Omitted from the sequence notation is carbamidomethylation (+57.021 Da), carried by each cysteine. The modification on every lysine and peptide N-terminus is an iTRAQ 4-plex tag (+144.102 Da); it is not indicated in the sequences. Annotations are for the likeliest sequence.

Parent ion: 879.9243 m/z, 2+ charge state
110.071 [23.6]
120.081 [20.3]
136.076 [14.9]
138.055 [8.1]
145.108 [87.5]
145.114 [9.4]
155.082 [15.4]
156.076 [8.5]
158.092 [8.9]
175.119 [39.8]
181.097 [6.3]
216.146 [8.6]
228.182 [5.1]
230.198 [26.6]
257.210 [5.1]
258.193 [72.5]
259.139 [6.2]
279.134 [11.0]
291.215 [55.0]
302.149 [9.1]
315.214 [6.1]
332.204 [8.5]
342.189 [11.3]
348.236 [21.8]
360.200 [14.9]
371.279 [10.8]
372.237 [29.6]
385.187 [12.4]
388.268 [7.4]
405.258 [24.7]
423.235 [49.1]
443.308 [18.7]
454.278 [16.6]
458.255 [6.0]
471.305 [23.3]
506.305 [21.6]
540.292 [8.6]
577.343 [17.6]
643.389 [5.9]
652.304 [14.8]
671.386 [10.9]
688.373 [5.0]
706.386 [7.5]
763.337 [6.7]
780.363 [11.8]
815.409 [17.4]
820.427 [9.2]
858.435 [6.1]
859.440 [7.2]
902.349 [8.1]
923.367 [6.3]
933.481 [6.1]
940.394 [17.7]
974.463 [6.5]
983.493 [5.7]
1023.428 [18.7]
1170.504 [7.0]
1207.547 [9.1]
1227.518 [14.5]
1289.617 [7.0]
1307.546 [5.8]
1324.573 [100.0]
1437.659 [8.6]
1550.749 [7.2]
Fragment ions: 175.119: y1 +R | 423.235: y3 +FT | 652.304: y6 +GGD | 780.363: y7 +Q | 940.394: y8 +C | 258.193: b1 +I | 371.279: b2 +I | 158.092: y1-NH3 | 259.139: y2-NH3 | 763.337: y7-NH3 | 923.367: y8-NH3 | 1023.428: y9-CH4SO | 1170.504: y10-CH4SO | 1227.518: y11-CH4SO | 1324.573: y12-CH4SO | 1437.659: y13-CH4SO | 230.198: a1 | 302.149: int PGF | 120.081: immonium F | 145.108: whole tag
Candidate peptides:
#1 IIPGFM[Oxidation]CQGGDFTR - confident, 98%
Mods: oxidation on M6
Elemental formula: C74[13C]3H119N20[15N]O22S2
Calculated monoisotopic mass: 1757.8351 Da
Precursor error: -0.6 ppm
Share of listed intensity explained: 50%
Cleavages seen: 7 of 13
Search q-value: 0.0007
Protein: Peptidyl-prolyl cis-trans isomerase A (Ppia, P17742)
Protein positions: 56-69
Order not shown by the fragments: P3-M6, G9-D11, F12-T13

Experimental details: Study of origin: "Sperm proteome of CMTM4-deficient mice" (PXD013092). Taxon: Mus musculus. enzyme=trypsin. These spectra were measured on Q Exactive.